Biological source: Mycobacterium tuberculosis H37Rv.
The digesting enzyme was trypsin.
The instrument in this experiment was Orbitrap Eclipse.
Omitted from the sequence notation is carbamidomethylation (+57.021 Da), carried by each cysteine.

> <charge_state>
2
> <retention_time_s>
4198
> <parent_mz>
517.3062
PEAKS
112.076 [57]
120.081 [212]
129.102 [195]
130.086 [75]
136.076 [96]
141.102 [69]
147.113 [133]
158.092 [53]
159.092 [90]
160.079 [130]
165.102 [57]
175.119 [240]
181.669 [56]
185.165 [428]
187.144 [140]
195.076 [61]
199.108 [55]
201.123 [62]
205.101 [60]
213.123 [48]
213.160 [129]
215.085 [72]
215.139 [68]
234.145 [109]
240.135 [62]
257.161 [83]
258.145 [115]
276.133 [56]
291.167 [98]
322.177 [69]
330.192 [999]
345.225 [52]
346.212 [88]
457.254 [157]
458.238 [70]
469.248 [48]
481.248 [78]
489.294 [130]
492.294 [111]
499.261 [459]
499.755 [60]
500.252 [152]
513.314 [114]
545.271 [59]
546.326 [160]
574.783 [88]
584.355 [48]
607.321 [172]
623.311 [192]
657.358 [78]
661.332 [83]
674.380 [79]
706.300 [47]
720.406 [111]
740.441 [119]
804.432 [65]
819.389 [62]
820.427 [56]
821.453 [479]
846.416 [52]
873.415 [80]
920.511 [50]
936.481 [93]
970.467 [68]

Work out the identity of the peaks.
- 147.113: y1 +K
- 346.212: y3 +AQ
- 546.326: y5 +SL
- 674.380: y6 +Q
- 821.453: y7 +F
- 213.160: b2 +LV
- 129.102: y1-H2O
- 130.086: y1-NH3
- 257.161: y2-H2O
- 258.145: y2-NH3
- 657.358: y6-NH3
- 804.432: y7-NH3
- 185.165: a2
- 120.081: imm. F

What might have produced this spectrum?
LVFQSLAQK
Estimated probability: 0.99
Further peaks fit a co-eluting peptide: NPTLDFVAR, 2+, precursor 516.78. Ions: y1 175.119, y3 345.225, y4 492.294, y5 607.321, y6 720.406